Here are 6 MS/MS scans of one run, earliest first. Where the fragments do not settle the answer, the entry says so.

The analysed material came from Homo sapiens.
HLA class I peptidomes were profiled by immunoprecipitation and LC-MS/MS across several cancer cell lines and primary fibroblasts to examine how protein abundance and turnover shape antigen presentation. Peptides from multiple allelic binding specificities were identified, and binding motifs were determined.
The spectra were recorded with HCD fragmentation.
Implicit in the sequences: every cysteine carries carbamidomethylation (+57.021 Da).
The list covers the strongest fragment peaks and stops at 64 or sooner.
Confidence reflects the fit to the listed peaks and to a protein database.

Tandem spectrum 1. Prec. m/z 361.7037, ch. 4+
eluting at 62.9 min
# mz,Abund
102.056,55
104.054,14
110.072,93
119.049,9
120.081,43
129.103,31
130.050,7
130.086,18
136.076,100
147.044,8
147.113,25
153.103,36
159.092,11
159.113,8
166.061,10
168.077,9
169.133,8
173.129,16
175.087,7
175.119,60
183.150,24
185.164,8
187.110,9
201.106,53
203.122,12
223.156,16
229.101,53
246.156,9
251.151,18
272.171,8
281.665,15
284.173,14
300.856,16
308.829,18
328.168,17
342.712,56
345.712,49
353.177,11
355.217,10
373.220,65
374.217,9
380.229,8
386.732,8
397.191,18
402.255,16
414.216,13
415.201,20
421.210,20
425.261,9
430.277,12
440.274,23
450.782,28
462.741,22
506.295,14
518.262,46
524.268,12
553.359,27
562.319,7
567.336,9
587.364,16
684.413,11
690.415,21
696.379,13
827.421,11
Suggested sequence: PMVSEPIHIHRK
P(correct): 0.99
Modifications: none; Source protein: Inositol hexakisphosphate and diphosphoinositol-pentakisphosphate kinase 2 (PPIP5K2, O43314); Protein's organism: Homo sapiens
Ions assigned: 147.113 = y1 | 440.274 = y3 | 553.359 = y4 | 690.415 = y5 | 345.712 = y5++ | 402.255 = y6++ | 450.782 = y7++ | 300.856 = y7+++ | 229.101 = b2 | 328.168 = b3 | 415.201 = b4 | 129.103 = y1-H2O | 130.086 = y1-NH3 | 506.295 = y8-H2O++ | 397.191 = b4-H2O | 201.106 = a2 | 102.056 = immonium E | 104.054 = immonium M | 110.072 = immonium H

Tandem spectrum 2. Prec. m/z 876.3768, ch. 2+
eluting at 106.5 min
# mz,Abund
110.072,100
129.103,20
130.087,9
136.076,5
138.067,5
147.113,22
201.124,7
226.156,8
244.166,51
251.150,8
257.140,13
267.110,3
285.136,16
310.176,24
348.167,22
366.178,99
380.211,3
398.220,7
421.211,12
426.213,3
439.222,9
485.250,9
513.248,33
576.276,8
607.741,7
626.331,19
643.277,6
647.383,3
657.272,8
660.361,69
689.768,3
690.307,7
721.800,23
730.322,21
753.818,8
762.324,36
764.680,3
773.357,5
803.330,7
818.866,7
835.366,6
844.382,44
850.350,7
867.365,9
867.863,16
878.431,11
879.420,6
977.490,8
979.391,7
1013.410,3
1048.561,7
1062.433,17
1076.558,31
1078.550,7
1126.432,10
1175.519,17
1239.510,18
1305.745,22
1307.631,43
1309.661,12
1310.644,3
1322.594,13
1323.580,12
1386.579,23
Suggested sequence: DLHFLM[+15.9949]ECNHEYK
P(correct): 0.99
Modifications: oxidation on M6; Source protein: Sorting nexin-9 (SNX9, Q9Y5X1); Protein's organism: Homo sapiens
Ions assigned: 147.113 = y1 | 310.176 = y2 | 439.222 = y3 | 576.276 = y4 | 850.350 = y6 | 979.391 = y7 | 1126.432 = y8 | 1239.510 = y9 | 1386.579 = y10 | 762.324 = y11++ | 818.866 = y12++ | 366.178 = b3 | 513.248 = b4 | 626.331 = b5 | 773.357 = b6 | 1062.433 = b8 | 657.272 = b10++ | 721.800 = b11++ | 803.330 = b12++ | 129.103 = y1-H2O | 130.087 = y1-NH3 | 421.211 = y3-H2O | 1175.519 = y9-CH4SO | 730.322 = y11-CH4SO++ | 753.818 = y11-NH3++ | 348.167 = b3-H2O | 201.124 = a2 | 485.250 = a4 | 844.382 = precursor-CH4SO++ | 867.365 = precursor-H2O++ | 867.863 = precursor-NH3++ | 251.150 = int(LH) | 257.140 = int(HF-CO) | 267.110 = int(HE) | 285.136 = int(HF) | 398.220 = int(LHF) | 110.072 = immonium H | 136.076 = immonium Y

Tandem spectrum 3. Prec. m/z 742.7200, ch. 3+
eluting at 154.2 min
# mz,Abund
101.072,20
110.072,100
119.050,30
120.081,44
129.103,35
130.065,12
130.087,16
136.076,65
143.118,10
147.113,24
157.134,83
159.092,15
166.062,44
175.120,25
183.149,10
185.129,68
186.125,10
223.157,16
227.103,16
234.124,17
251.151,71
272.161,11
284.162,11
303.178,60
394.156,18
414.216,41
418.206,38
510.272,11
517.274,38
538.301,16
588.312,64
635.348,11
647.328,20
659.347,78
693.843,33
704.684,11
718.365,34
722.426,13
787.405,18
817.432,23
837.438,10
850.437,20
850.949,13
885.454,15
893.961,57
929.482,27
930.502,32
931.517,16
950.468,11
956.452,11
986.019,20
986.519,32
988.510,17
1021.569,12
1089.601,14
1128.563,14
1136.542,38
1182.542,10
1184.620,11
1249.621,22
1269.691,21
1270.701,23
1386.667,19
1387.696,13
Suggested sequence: [+42.0106]-GRLASTLVHLGEYQAAVDGAR
P(correct): 0.90
Modifications: acetylation on the N-terminus; Source protein: Clathrin heavy chain 1 (CLTC, Q00610); Protein's organism: Homo sapiens
Ions assigned: 175.120 = y1 | 303.178 = y3 | 418.206 = y4 | 517.274 = y5 | 588.312 = y6 | 659.347 = y7 | 787.405 = y8 | 950.468 = y9 | 1136.542 = y11 | 1249.621 = y12 | 1386.667 = y13 | 693.843 = y13++ | 850.437 = y16++ | 893.961 = y17++ | 929.482 = y18++ | 986.019 = y19++ | 885.454 = y17-NH3++ | 510.272 = b5-NH3 | 157.134 = int(LA-CO) | 185.129 = int(LA) | 223.157 = int(HL-CO) | 251.151 = int(HL) | 272.161 = int(LAS) | 101.072 = immonium Q | 110.072 = immonium H | 136.076 = immonium Y | 986.519 = y19++ M+1

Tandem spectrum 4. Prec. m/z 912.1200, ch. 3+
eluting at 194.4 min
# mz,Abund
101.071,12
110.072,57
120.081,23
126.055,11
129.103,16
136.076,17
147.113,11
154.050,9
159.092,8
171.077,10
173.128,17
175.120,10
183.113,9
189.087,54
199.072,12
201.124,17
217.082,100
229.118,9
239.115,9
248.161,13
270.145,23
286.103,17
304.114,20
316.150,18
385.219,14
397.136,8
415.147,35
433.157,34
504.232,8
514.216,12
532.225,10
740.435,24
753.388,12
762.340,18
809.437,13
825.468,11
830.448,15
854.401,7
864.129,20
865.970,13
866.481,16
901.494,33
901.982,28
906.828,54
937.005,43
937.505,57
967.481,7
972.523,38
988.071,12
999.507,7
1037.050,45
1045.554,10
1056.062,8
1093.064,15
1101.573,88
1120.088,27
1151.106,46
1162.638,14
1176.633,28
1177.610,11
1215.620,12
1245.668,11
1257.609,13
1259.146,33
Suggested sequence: SESEVEEAAAIIAQRPDNPREFFK selected as M+1
P(correct): 0.90
Modifications: none; Source protein: Drebrin (DBN1, Q16643); Protein's organism: Homo sapiens
Ions assigned: 147.113 = y1 | 809.437 = y13++ | 865.970 = y14++ | 901.494 = y15++ | 937.005 = y16++ | 972.523 = y17++ | 1037.050 = y18++ | 1101.573 = y19++ | 1151.106 = y20++ | 1215.620 = y21++ | 1259.146 = y22++ | 217.082 = b2 | 304.114 = b3 | 433.157 = b4 | 532.225 = b5 | 129.103 = y1-H2O | 1093.064 = y19-NH3++ | 199.072 = b2-H2O | 286.103 = b3-H2O | 415.147 = b4-H2O | 514.216 = b5-H2O | 189.087 = a2 | 504.232 = a5 | 201.124 = int(EV-CO) | 229.118 = int(EV) | 316.150 = int(SEV) | 101.071 = immonium Q | 120.081 = immonium F | 937.505 = y16++ M+1

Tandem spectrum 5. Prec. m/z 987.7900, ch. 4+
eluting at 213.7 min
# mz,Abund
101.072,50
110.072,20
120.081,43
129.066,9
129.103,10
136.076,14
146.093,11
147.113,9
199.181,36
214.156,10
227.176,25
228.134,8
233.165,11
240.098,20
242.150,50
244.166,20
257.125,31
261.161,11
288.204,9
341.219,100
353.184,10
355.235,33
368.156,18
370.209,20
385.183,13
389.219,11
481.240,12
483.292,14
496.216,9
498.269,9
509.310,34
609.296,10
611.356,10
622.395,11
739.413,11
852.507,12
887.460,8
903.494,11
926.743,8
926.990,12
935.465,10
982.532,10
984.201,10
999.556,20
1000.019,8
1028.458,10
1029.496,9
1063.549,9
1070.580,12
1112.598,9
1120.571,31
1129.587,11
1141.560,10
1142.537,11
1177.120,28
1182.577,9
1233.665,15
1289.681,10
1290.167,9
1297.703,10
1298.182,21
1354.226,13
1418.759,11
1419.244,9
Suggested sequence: ILQQQQLFLQLQILNQQQQQHHNYQAILPAPPK selected as M+1
P(correct): 0.80
Runners-up: ILQQQQLFLQ[+0.9840]LQILNQQQQQHHNYQAILPAPPK (prob. 0.05)
Source protein: Myocardin-related transcription factor A (MRTFA, Q969V6); Protein's organism: Homo sapiens
Ions assigned under the best match: 147.113 = y1 | 244.166 = y2 | 341.219 = y3 | 509.310 = y5 | 622.395 = y6 | 1063.549 = y18++ | 1120.571 = y19++ | 1177.120 = y20++ | 1233.665 = y21++ | 1297.703 = y22++ | 1354.226 = y23++ | 227.176 = b2 | 355.235 = b3 | 483.292 = b4 | 611.356 = b5 | 739.413 = b6 | 852.507 = b7 | 999.556 = b8 | 129.103 = y1-H2O | 926.990 = y16-NH3++ | 982.532 = b8-NH3 | 199.181 = a2 | 214.156 = int(LQ-CO) | 228.134 = int(LN) | 233.165 = int(LF-CO) | 242.150 = int(LQ) | 257.125 = int(QQ) | 261.161 = int(LF) | 370.209 = int(LQQ) | 385.183 = int(QQQ) | 389.219 = int(QLF) | 498.269 = int(LQQQ) | 101.072 = immonium Q | 110.072 = immonium H | 120.081 = immonium F | 136.076 = immonium Y

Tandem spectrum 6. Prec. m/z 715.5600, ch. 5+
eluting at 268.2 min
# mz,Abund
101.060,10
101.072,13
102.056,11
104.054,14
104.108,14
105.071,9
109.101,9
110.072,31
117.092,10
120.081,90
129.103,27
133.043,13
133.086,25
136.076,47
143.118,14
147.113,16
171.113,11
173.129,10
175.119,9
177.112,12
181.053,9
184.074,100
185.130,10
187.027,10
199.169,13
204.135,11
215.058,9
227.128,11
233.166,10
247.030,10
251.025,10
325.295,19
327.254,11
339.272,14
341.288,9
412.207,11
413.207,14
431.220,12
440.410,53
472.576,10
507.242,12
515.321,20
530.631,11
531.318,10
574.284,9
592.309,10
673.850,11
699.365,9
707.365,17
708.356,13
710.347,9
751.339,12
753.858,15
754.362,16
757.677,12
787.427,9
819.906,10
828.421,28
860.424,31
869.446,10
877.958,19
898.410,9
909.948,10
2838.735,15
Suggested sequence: TPLSAAAHTHPVYCVNVVGTQNAHNLITVSTDGK selected as M+1
P(correct): 0.65
Runners-up: TPLSAAAHTHPVYCVNVVGTQNAHNLISISTDGK selected as M+1 (prob. 0.20)
Ions assigned under the best match: 147.113 = y1 | 204.135 = y2 | 507.242 = y5 | 707.365 = y7 | 828.421 = y16++ | 877.958 = y17++ | 592.309 = b12++ | 673.850 = b13++ | 753.858 = b14++ | 860.424 = b16++ | 909.948 = b17++ | 129.103 = y1-H2O | 819.906 = y16-NH3++ | 869.446 = y17-NH3++ | 171.113 = a2 | 101.072 = immonium Q | 110.072 = immonium H | 133.043 = immonium C(cam) | 136.076 = immonium Y | 754.362 = b14++ M+1